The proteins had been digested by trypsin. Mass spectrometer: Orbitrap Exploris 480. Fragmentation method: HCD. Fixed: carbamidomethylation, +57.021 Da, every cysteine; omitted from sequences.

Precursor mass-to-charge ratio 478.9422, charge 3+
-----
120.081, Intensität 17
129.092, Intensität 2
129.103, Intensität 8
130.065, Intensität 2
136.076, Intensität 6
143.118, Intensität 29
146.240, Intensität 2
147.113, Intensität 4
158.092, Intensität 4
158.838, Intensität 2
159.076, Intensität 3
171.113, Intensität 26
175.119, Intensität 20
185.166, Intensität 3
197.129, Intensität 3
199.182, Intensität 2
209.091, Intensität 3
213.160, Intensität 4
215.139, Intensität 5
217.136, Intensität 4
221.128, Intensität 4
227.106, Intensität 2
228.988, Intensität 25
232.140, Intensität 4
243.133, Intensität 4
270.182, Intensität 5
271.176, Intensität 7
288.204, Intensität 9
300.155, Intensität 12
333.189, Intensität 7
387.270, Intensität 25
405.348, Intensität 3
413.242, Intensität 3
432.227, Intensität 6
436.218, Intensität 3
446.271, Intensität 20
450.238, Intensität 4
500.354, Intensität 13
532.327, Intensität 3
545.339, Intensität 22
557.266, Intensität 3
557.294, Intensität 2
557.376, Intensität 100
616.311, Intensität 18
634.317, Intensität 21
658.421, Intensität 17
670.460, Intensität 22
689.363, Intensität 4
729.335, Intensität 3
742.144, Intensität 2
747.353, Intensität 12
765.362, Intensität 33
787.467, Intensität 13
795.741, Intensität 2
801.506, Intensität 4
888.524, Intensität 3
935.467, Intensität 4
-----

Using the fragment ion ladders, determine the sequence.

Precursor m/z = 478.9422, charge = 3+, neutral mass = 1433.805 Da.

y-ion ladder, read starting at the C-terminus, from H2O plus a proton (19.018):
y1 175.119: +156.101 = R
y2 288.204: +113.085 = L/I
y3 387.270: +99.066 = V
y4 500.354: +113.084 = L/I
y5 557.376: +57.022 = G
y6 670.460: +113.084 = L/I
y7 801.506: +131.046 = M
y8 888.524: +87.018 = S
Taking the last y ion from MH+ leaves 546.29 = residues not identified by this step

Starting from a proton (1.007), the b series reads from the N-terminus:
b? 450.238: +449.231 = residues not identified by this step
b? 634.317: +184.079 = a gap (could be P + S, in either order)
b? 765.362: +131.045 = M
b? 935.467: +170.105 = a gap (could be A + V, or G + L/I, in either order)

From b 450.238, y 888.524 and the neutral mass: 97.06 = P

The steps fix [449.231 Da]PSMLGLVLR, where a mass stands for residues that they leave open. I and L are not distinguished.

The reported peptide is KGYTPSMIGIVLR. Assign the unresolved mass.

KGYT weighs 449.227, for the gap of 449.231.
The peptide's calculated mass is 1433.806 Da.

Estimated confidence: 0.99
Fragment ions: 175.119 = y1+; 288.204 = y2+; 387.270 = y3+; 500.354 = y4+; 557.376 = y5+; 670.460 = y6+; 801.506 = y7+; 888.524 = y8+; 450.238 = b4+; 634.317 = b6+; 765.362 = b7+; 935.467 = b9+; 158.092 = y1-NH3+; 271.176 = y2-NH3+; 432.227 = b4-H2O+; 616.311 = b6-H2O+; 747.353 = b7-H2O+; 143.118 = internal IG-CO; 171.113 = internal IG; 185.166 = internal IV-CO; 213.160 = internal IV; 270.182 = internal GIV; 136.076 = imm Y